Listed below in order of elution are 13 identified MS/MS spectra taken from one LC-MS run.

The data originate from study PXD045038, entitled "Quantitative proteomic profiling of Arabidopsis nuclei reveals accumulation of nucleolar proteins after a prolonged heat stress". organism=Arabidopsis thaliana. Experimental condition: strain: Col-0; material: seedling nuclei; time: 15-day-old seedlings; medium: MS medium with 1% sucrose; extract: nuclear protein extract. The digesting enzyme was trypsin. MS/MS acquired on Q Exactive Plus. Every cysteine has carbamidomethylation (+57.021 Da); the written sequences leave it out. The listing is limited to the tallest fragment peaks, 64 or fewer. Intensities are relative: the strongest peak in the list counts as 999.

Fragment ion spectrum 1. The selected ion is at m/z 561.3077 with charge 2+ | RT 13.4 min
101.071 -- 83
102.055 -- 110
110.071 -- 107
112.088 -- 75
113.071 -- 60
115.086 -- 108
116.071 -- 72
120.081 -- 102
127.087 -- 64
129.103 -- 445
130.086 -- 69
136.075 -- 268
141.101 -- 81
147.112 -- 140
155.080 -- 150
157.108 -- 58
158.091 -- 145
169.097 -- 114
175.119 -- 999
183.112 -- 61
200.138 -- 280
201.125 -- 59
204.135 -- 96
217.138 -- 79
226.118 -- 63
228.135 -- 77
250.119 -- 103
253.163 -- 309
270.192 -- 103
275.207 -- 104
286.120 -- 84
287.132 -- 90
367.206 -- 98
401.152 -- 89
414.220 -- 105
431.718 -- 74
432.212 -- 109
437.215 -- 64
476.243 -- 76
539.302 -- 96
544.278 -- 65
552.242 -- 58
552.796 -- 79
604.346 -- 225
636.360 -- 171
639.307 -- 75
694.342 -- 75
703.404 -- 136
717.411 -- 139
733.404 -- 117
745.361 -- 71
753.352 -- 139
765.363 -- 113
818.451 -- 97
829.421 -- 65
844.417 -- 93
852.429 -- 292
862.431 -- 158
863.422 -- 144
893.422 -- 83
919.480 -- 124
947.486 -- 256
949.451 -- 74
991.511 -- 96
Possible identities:
* IRVNYATER [0.99]
Chemical formula: C48H80N16O15
Error: +1.7 ppm
Intensity explained: 39%
Bond coverage: 7 of 8
Marked peaks: 175.119 [y1 +R], 476.243 [y4 +ATE], 639.307 [y5 +Y], 753.352 [y6 +N], 852.429 [y7 +V], 270.192 [b2 +IR], 717.411 [b6], 818.451 [b7 +T], 947.486 [b8 +E], 157.108 [y1-H2O], 158.091 [y1-NH3], 287.132 [y2-NH3], 253.163 [b2-NH3], 552.796 [precursor-NH3^2], 102.055 [immonium E], 112.088 [immonium R-NH3], 136.075 [immonium Y]

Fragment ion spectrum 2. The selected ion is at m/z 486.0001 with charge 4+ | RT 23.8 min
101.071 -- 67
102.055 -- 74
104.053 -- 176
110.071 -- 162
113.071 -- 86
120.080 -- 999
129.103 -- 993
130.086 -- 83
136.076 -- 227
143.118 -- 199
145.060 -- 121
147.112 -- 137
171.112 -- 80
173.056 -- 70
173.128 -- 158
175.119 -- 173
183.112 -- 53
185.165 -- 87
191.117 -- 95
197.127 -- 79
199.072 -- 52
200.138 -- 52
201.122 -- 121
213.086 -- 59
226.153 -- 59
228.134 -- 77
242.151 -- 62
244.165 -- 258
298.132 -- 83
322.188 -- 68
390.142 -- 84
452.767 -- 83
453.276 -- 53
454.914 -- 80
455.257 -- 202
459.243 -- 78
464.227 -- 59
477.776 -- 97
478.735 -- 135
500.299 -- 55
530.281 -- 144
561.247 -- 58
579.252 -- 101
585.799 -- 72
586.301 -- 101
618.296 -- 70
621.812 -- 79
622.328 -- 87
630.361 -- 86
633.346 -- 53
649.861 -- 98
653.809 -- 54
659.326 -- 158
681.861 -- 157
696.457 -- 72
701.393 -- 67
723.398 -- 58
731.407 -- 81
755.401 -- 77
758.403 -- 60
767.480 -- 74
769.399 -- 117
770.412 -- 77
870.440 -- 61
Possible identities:
* DGMKFPDM[+15.9949]VHALKPNPK [0.99]
Chemical formula: C86H137N23O24S2
Error: +3.3 ppm
Intensity explained: 53%
Bond coverage: 9 of 16
Marked peaks: 147.112 [y1 +K], 244.165 [y2 +P], 455.257 [y4 +PN], 228.134 [y4^2], 767.480 [y7 +ALK], 452.767 [y8^2 +H], 633.346 [y11^2 +DM[+15.9949]V], 681.861 [y12^2 +P], 454.914 [y12^3], 755.401 [y13^2 +F], 173.056 [b2 +DG], 579.252 [b5 +MKF], 129.103 [y1-H2O], 130.086 [y1-NH3], 226.153 [y2-H2O], 649.861 [y12-CH4SO^2], 723.398 [y13-CH4SO^2], 561.247 [b5-H2O], 145.060 [a2], 322.188 [internal HAL], 104.053 [immonium M], 110.071 [immonium H], 120.080 [immonium F]

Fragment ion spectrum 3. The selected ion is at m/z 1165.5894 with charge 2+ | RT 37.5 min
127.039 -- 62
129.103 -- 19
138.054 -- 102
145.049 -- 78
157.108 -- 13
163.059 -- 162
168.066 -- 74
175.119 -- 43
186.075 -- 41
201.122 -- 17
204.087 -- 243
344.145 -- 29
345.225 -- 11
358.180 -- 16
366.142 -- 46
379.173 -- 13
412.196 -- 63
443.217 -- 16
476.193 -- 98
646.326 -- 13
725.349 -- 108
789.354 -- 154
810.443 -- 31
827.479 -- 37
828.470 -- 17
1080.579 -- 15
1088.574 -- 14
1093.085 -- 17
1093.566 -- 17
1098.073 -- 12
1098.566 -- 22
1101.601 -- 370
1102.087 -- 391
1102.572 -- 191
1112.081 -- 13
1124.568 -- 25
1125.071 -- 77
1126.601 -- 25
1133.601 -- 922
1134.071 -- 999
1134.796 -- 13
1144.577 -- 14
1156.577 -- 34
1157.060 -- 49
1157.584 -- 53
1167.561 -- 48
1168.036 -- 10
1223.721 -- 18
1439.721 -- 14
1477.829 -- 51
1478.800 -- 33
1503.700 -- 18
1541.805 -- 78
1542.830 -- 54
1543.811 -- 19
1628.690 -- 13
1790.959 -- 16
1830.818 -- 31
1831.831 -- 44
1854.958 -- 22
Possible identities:
* RGM[+15.9949]DVVDM[+15.9949]GNPLSVPVGGATLGR [0.90]
Chemical formula: C96H164N30O33S2
Error: +5.3 ppm
Intensity explained: 13%
Bond coverage: 6 of 22
Protein: ATP synthase subunit beta, chloroplastic (atpB, P19366)
Marked peaks: 175.119 [y1 +R], 345.225 [y3 +LG], 827.479 [y9], 1223.721 [y13], 1541.805 [y16 +M[+15.9949]GN], 1854.958 [y19 +VVD], 476.193 [b4], 789.354 [b7 +VVD], 1503.700 [b14], 157.108 [y1-H2O], 810.443 [y9-NH3], 344.145 [b3-NH3], 412.196 [b4-CH4SO], 1156.577 [precursor-H2O^2], 1157.060 [precursor-NH3^2]

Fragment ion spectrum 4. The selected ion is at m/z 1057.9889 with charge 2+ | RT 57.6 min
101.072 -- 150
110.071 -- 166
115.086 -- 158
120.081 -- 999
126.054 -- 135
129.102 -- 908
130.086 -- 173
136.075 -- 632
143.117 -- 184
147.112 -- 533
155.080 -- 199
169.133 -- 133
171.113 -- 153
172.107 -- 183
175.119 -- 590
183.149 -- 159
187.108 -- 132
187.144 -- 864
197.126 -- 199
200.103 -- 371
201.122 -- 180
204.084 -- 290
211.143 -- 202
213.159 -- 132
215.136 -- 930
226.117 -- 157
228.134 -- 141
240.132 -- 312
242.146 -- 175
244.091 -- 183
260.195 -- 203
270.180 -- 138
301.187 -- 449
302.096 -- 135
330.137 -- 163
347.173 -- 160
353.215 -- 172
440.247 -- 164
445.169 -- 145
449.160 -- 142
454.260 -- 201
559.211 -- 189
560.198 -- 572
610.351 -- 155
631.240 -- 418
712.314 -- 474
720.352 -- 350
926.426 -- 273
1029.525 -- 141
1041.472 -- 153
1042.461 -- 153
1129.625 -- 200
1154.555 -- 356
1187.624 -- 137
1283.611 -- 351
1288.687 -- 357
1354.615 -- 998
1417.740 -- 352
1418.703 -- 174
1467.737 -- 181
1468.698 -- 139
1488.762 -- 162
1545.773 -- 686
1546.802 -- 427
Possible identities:
* QAFDDAIAELDTLGEESYK [0.99]
Chemical formula: C92H139N21O36
Error: -2.8 ppm
Intensity explained: 42%
Bond coverage: 9 of 18
Marked peaks: 147.112 [y1 +K], 712.314 [y6], 1041.472 [y9 +DTL], 1154.555 [y10 +L], 1283.611 [y11 +E], 1354.615 [y12 +A], 1467.737 [y13 +I], 200.103 [b2 +QA], 347.173 [b3 +F], 129.102 [y1-H2O], 130.086 [y1-NH3], 445.169 [b4-NH3], 559.211 [b5-H2O], 560.198 [b5-NH3], 631.240 [b6-NH3], 101.072 [a1], 172.107 [a2], 302.096 [internal DDA], 120.081 [immonium F], 136.075 [immonium Y]

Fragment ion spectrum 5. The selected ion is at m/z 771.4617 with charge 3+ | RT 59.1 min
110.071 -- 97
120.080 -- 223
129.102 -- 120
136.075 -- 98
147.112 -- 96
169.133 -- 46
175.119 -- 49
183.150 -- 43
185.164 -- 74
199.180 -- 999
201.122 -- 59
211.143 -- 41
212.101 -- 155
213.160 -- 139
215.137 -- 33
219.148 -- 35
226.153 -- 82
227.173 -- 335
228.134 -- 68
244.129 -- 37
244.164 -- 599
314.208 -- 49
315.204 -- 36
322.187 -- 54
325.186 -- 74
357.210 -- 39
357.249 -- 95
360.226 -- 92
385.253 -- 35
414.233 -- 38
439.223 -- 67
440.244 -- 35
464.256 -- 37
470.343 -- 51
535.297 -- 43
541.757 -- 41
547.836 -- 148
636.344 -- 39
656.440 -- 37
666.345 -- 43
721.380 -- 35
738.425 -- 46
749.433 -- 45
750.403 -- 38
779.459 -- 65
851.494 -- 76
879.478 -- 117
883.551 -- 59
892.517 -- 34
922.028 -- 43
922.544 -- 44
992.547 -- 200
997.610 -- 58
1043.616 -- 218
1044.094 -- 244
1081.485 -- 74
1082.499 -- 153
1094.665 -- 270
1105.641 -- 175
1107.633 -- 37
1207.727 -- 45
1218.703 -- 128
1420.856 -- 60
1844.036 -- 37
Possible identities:
* LLSGVTIAHGGVLPNINSVLLPK [0.99]
Chemical formula: C106H182N28O29
Error: +0.2 ppm
Intensity explained: 67%
Bond coverage: 13 of 22
Marked peaks: 147.112 [y1 +K], 244.164 [y2 +P], 357.249 [y3 +L], 470.343 [y4 +L], 656.440 [y6 +SV], 883.551 [y8 +IN], 997.610 [y9 +N], 1094.665 [y10 +P], 547.836 [y10^2], 1207.727 [y11 +L], 1420.856 [y14 +GGV], 779.459 [y15^2 +H], 1043.616 [y21^2], 227.173 [b2 +LL], 314.208 [b3 +S], 892.517 [b9], 1105.641 [b12 +GGV], 1218.703 [b13 +L], 922.028 [b19^2], 129.102 [y1-H2O], 226.153 [y2-H2O], 199.180 [a2], 183.150 [internal LP-CO], 185.164 [internal VL-CO], 201.122 [internal LS], 211.143 [internal LP], 213.160 [internal VL], 215.137 [internal TI], 228.134 [internal NI], 244.129 [internal SGV], 322.187 [internal IAH], 325.186 [internal LPN], 414.233 [internal INSV], 110.071 [immonium H]

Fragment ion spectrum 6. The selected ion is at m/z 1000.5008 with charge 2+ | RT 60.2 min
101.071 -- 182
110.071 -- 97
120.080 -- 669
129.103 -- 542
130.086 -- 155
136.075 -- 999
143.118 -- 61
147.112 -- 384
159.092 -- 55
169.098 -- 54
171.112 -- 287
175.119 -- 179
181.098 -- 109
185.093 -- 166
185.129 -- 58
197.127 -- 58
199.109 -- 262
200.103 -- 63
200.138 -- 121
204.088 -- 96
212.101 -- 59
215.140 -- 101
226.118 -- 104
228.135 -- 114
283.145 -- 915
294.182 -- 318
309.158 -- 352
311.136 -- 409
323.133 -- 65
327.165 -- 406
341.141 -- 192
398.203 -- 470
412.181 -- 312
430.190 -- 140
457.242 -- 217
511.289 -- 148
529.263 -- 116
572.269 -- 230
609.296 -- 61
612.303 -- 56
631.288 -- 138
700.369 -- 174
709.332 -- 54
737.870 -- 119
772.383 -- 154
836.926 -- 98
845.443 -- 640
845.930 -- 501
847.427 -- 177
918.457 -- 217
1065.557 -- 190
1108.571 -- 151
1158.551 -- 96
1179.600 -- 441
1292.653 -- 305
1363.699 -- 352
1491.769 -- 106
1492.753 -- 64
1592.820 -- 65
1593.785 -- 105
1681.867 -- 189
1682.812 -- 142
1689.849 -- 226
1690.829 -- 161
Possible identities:
* YFPTQALNFAFKDYFK [0.99]
Chemical formula: C100H134N20O24
Error: -0.5 ppm
Intensity explained: 72%
Bond coverage: 14 of 15
Marked peaks: 147.112 [y1 +K], 294.182 [y2 +F], 457.242 [y3 +Y], 572.269 [y4 +D], 700.369 [y5 +K], 847.427 [y6 +F], 918.457 [y7 +A], 1065.557 [y8 +F], 1179.600 [y9 +N], 1292.653 [y10 +L], 1363.699 [y11 +A], 1491.769 [y12 +Q], 1592.820 [y13 +T], 1689.849 [y14 +P], 845.443 [y14^2], 311.136 [b2 +YF], 772.383 [b13^2], 129.103 [y1-H2O], 130.086 [y1-NH3], 737.870 [y12-NH3^2], 836.926 [y14-NH3^2], 283.145 [a2], 171.112 [internal PT-CO], 181.098 [internal PT-H2O], 185.129 [internal AL], 199.109 [internal PT], 200.103 [internal QA], 200.138 [internal LN-CO], 228.135 [internal LN], 327.165 [internal PTQ], 398.203 [internal PTQA], 511.289 [internal PTQAL], 101.071 [immonium Q], 120.080 [immonium F], 136.075 [immonium Y]

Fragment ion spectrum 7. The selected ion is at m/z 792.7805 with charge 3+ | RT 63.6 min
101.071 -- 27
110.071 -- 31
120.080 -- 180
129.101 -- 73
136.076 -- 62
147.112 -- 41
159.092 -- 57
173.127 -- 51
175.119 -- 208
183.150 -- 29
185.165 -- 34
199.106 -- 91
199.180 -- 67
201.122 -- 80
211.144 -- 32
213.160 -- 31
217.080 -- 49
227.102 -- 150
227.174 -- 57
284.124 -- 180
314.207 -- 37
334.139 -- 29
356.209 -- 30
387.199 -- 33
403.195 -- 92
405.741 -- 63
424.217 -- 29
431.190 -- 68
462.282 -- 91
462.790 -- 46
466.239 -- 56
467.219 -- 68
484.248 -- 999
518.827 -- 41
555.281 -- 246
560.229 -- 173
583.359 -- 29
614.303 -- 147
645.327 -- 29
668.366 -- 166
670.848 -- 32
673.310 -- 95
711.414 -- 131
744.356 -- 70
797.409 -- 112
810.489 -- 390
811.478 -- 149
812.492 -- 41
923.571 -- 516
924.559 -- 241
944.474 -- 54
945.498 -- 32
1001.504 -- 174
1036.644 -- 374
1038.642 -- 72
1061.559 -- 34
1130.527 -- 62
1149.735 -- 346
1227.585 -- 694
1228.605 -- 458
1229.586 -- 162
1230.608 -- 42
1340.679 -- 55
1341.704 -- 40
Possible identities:
* KGALNVGAVLILPEGFELAPPDR [0.99]
Chemical formula: C109H178N28O31
Error: -0.7 ppm
Intensity explained: 74%
Bond coverage: 15 of 22
Marked peaks: 175.119 [y1 +R], 387.199 [y3 +PD], 484.248 [y4 +P], 555.281 [y5 +A], 668.366 [y6 +L], 797.409 [y7 +E], 944.474 [y8 +F], 1001.504 [y9 +G], 1130.527 [y10 +E], 1227.585 [y11 +P], 614.303 [y11^2], 1340.679 [y12 +L], 670.848 [y12^2], 583.359 [b6], 711.414 [b8 +GA], 356.209 [b8^2], 810.489 [b9 +V], 405.741 [b9^2], 923.571 [b10 +L], 462.282 [b10^2], 1036.644 [b11 +I], 518.827 [b11^2], 1149.735 [b12 +L], 466.239 [y4-H2O], 467.219 [y4-NH3], 120.080 [b3-H2O^2], 183.150 [internal LP-CO], 185.165 [internal VL-CO], 199.106 [internal PE-CO], 199.180 [internal LI-CO], 211.144 [internal LP], 213.160 [internal VL], 227.102 [internal PE], 227.174 [internal LI], 284.124 [internal PEG], 334.139 [internal EGF], 431.190 [internal PEGF], 560.229 [internal PEGFE]

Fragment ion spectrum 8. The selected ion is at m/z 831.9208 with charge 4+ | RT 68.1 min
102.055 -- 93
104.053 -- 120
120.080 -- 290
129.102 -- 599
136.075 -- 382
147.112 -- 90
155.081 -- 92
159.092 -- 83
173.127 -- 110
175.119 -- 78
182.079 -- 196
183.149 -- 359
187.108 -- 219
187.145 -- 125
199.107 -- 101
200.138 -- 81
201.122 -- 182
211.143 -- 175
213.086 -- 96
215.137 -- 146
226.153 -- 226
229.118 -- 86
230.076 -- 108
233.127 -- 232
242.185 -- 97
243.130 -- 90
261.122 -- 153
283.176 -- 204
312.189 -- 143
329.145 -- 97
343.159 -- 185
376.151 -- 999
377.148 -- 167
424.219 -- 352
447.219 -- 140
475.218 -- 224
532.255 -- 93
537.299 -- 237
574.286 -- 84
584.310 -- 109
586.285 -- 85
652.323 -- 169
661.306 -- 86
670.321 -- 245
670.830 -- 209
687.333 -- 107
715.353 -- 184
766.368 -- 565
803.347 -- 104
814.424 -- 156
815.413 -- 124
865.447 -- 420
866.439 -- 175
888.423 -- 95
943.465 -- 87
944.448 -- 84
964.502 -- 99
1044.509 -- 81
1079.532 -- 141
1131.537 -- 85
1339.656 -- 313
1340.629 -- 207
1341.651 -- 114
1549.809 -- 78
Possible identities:
* GPKPGFMVEGMTLETVTPIPYDVVNDLKGGY [0.99]
Chemical formula: C151H234N34O46S2
Error: +2.5 ppm
Intensity explained: 77%
Bond coverage: 17 of 30
Marked peaks: 182.079 [y1 +Y], 424.219 [y4 +KGG], 537.299 [y5 +L], 652.323 [y6 +D], 766.368 [y7 +N], 865.447 [y8 +V], 964.502 [y9 +V], 1079.532 [y10 +D], 1339.656 [y12 +PY], 670.321 [y12^2], 1549.809 [y14 +PI], 155.081 [b2 +GP], 283.176 [b3 +K], 584.310 [b6 +PGF], 715.353 [b7 +M], 814.424 [b8 +V], 943.465 [b9 +E], 1131.537 [b11 +GM], 888.423 [b17^2], 866.439 [y16-H2O^2], 173.127 [internal TV-CO], 183.149 [internal PI-CO], 187.145 [internal TL-CO], 199.107 [internal TP], 201.122 [internal TV], 211.143 [internal PI], 215.137 [internal TL], 226.153 [internal PK], 229.118 [internal VE], 230.076 [internal ND], 233.127 [internal PY-CO], 242.185 [internal LK], 243.130 [internal LE], 261.122 [internal PY], 312.189 [internal TPI], 329.145 [internal VND], 343.159 [internal NDL], 376.151 [internal PYD], 475.218 [internal MTLE], 532.255 [internal PGFMV], 574.286 [internal PYDVV], 586.285 [internal PIPYD], 102.055 [immonium E], 104.053 [immonium M], 120.080 [immonium F], 136.075 [immonium Y]

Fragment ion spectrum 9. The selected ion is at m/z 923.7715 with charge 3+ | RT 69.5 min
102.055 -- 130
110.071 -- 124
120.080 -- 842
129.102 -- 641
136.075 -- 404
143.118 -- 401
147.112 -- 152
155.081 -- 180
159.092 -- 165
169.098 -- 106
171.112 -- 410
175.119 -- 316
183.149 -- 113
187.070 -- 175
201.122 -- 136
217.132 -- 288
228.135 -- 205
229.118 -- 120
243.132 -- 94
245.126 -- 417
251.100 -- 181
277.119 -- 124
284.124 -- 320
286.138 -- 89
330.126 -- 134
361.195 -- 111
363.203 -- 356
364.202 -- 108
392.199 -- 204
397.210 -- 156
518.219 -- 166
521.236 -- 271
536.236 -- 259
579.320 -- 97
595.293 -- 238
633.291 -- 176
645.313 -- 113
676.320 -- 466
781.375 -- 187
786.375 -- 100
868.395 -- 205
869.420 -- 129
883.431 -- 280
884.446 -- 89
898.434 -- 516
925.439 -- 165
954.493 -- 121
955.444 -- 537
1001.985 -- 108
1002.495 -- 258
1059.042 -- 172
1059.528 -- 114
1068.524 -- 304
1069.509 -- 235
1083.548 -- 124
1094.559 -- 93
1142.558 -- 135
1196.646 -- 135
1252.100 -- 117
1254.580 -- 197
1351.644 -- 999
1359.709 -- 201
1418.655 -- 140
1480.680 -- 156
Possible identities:
* DYKEPPPAPFFEPGELSSWSFWR [0.99]
Chemical formula: C134H177N29O36
Error: +0.6 ppm
Intensity explained: 66%
Bond coverage: 14 of 22
Protein: Aquaporin PIP1-1 (PIP1-1, P61837)
Marked peaks: 175.119 [y1 +R], 361.195 [y2 +W], 595.293 [y4 +SF], 781.375 [y5 +W], 868.395 [y6 +S], 955.444 [y7 +S], 1068.524 [y8 +L], 1254.580 [y10 +GE], 1351.644 [y11 +P], 676.320 [y11^2], 1480.680 [y12 +E], 536.236 [b4], 633.291 [b5 +P], 898.434 [b8 +PPA], 1142.558 [b10 +PF], 645.313 [b11^2 +F], 1418.655 [b12 +E], 518.219 [b4-H2O], 251.100 [a2], 155.081 [internal PG], 169.098 [internal PA], 187.070 [internal GE], 201.122 [internal LS], 217.132 [internal PF-CO], 243.132 [internal EL], 245.126 [internal PF], 277.119 [internal FE], 284.124 [internal EPG], 363.203 [internal PPPA], 392.199 [internal PFF], 397.210 [internal PGEL], 521.236 [internal PFFE], 102.055 [immonium E], 120.080 [immonium F], 136.075 [immonium Y], 159.092 [immonium W]

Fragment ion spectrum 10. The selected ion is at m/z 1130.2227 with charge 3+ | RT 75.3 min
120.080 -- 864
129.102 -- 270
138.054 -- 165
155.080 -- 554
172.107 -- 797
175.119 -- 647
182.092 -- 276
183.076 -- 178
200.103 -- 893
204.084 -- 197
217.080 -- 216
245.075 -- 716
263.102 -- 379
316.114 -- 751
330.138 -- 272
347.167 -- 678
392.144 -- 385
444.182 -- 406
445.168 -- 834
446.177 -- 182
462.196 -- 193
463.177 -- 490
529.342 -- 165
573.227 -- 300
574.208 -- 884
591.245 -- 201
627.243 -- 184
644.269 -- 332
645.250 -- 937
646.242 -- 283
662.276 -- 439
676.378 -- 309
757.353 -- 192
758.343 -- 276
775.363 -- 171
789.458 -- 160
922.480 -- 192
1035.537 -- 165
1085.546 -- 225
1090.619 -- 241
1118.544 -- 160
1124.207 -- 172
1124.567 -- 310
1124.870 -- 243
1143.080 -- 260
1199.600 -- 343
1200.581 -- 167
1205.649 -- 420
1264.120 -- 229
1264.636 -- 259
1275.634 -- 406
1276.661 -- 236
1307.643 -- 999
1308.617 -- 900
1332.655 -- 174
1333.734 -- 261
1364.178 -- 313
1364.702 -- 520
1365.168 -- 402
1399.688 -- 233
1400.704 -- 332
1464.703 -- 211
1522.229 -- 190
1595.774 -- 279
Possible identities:
* QAFDEAISELDTLNEESYKDSTLIM[+15.9949]QLLR [0.99]
Chemical formula: C146H234N36O54S
Error: +2.1 ppm
Intensity explained: 72%
Bond coverage: 17 of 28
Marked peaks: 175.119 [y1 +R], 529.342 [y4 +QLL], 676.378 [y5 +M[+15.9949]], 789.458 [y6 +I], 1090.619 [y9 +STL], 1205.649 [y10 +D], 1333.734 [y11 +K], 1085.546 [y18^2], 1143.080 [y19^2 +D], 1199.600 [y20^2 +L], 1264.120 [y21^2 +E], 1307.643 [y22^2 +S], 1364.178 [y23^2 +I], 1399.688 [y24^2 +A], 200.103 [b2 +QA], 347.167 [b3 +F], 462.196 [b4 +D], 591.245 [b5 +E], 662.276 [b6 +A], 775.363 [b7 +I], 182.092 [b2-H2O], 183.076 [b2-NH3], 330.138 [b3-NH3], 444.182 [b4-H2O], 445.168 [b4-NH3], 573.227 [b5-H2O], 574.208 [b5-NH3], 644.269 [b6-H2O], 645.250 [b6-NH3], 757.353 [b7-H2O], 758.343 [b7-NH3], 172.107 [a2], 1124.207 [precursor-H2O^3], 1124.567 [precursor-NH3^3], 217.080 [internal SE], 245.075 [internal DE], 263.102 [internal FD], 316.114 [internal DEA], 392.144 [internal FDE], 463.177 [internal AFDE], 120.080 [immonium F]

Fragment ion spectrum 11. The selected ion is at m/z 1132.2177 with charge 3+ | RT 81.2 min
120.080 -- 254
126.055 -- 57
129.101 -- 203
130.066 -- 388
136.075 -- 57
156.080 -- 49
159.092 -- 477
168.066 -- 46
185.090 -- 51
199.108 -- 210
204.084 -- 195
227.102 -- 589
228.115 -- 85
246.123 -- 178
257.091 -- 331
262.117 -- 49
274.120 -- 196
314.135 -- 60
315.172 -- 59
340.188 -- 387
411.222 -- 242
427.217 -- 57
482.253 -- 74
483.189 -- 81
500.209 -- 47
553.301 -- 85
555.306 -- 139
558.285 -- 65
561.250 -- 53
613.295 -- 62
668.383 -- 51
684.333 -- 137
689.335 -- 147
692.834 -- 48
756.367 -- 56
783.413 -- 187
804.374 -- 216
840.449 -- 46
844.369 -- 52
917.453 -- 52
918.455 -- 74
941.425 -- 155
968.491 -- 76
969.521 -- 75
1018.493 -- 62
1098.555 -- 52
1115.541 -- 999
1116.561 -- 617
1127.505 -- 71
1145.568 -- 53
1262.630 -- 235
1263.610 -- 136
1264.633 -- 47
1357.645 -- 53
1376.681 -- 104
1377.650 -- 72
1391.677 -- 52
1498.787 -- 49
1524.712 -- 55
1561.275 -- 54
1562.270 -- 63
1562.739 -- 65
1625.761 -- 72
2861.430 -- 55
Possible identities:
* WSPELAAACEVWKEITFNFPTIDKLDGQE [0.90]
Chemical formula: C155H228N36O48S
Error: +2.5 ppm
Intensity explained: 46%
Bond coverage: 12 of 28
Protein: Ribulose bisphosphate carboxylase large chain (rbcL, O03042)
Marked peaks: 561.250 [y5], 689.335 [y6 +K], 804.374 [y7 +D], 917.453 [y8 +I], 1018.493 [y9 +T], 1115.541 [y10 +P], 558.285 [y10^2], 1262.630 [y11 +F], 1376.681 [y12 +N], 1391.677 [y24^2], 1561.275 [y27^2 +PEL], 274.120 [b2 +WS], 500.209 [b4 +PE], 613.295 [b5 +L], 684.333 [b6 +A], 756.367 [b13-NH3^2], 246.123 [a2], 314.135 [internal SPE], 340.188 [internal PEL], 411.222 [internal PELA], 427.217 [internal SPEL], 120.080 [immonium F], 159.092 [immonium W]

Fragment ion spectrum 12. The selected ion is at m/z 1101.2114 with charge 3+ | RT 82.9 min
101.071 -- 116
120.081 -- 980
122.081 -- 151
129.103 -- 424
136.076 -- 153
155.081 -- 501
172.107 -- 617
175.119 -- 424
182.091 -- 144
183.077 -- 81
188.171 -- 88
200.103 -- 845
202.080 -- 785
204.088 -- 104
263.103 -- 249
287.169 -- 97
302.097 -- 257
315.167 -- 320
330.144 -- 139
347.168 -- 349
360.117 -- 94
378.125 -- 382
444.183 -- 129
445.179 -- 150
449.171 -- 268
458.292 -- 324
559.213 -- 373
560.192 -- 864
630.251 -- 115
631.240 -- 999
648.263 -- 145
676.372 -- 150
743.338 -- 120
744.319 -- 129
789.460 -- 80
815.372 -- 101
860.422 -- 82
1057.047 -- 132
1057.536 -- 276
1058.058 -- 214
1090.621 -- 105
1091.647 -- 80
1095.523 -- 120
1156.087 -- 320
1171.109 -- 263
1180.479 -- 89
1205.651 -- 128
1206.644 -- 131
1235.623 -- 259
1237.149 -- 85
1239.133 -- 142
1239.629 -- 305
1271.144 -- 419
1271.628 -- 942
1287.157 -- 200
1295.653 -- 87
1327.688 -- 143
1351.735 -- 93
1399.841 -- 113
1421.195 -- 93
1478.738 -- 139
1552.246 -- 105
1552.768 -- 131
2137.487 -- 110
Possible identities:
* QAFDDAIAELDTLGEESYKDSTLIM[+15.9949]QLLR [0.90]
Chemical formula: C143H229N35O52S
Error: +1.6 ppm
Intensity explained: 57%
Bond coverage: 12 of 28
Marked peaks: 175.119 [y1 +R], 676.372 [y5], 789.460 [y6 +I], 1090.621 [y9 +STL], 1205.651 [y10 +D], 1057.047 [y18^2], 1171.109 [y20^2 +LD], 1235.623 [y21^2 +E], 1271.144 [y22^2 +A], 1327.688 [y23^2 +I], 200.103 [b2 +QA], 347.168 [b3 +F], 648.263 [b6 +DDA], 182.091 [b2-H2O], 183.077 [b2-NH3], 330.144 [b3-NH3], 444.183 [b4-H2O], 445.179 [b4-NH3], 559.213 [b5-H2O], 560.192 [b5-NH3], 630.251 [b6-H2O], 631.240 [b6-NH3], 743.338 [b7-H2O], 744.319 [b7-NH3], 815.372 [b8-NH3], 101.071 [a1], 172.107 [a2], 1095.523 [precursor-NH3^3], 263.103 [internal FD], 302.097 [internal DDA], 120.081 [immonium F], 136.076 [immonium Y], 1206.644 [y10 iso1]

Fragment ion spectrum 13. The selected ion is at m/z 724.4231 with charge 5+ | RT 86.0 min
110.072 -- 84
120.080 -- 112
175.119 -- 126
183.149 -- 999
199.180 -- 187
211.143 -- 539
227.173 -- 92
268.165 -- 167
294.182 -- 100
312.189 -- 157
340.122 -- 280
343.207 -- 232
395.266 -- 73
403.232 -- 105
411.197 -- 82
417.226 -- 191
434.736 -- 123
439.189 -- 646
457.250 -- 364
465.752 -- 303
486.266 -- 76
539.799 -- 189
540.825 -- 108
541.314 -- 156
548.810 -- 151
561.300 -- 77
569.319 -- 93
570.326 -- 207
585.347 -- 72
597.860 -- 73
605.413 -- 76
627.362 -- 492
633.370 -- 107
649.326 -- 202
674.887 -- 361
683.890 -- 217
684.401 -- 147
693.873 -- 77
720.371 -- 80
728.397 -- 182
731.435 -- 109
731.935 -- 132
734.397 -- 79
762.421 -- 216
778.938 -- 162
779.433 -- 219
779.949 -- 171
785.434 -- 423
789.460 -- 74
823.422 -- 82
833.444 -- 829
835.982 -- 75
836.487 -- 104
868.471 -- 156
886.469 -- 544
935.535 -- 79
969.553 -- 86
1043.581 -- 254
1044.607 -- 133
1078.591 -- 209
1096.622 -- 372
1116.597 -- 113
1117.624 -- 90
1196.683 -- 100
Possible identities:
* DSHVPILAPLPIGFAVFLVHLATIPITGTGINPAR [0.90]
Chemical formula: C171H273N43O43
Error: +8.1 ppm
Intensity explained: 73%
Bond coverage: 16 of 34
Marked peaks: 175.119 [y1 +R], 343.207 [y3 +PA], 457.250 [y4 +N], 570.326 [y5 +I], 627.362 [y6 +G], 728.397 [y7 +T], 785.434 [y8 +G], 886.469 [y9 +T], 1096.622 [y11 +PI], 548.810 [y11^2], 340.122 [b3 +DSH], 439.189 [b4 +V], 649.326 [b6 +PI], 762.421 [b7 +L], 833.444 [b8 +A], 417.226 [b8^2], 465.752 [b9^2 +P], 1043.581 [b10 +L], 868.471 [y9-H2O], 434.736 [y9-H2O^2], 1078.591 [y11-H2O], 539.799 [y11-H2O^2], 935.535 [b18-H2O^2], 411.197 [a4], 183.149 [internal PI-CO], 199.180 [internal IL-CO], 211.143 [internal PI], 227.173 [internal IL], 268.165 [internal PIG], 294.182 [internal TIP-H2O], 312.189 [internal TIP], 395.266 [internal PILA], 486.266 [internal PIGFA], 110.072 [immonium H], 120.080 [immonium F]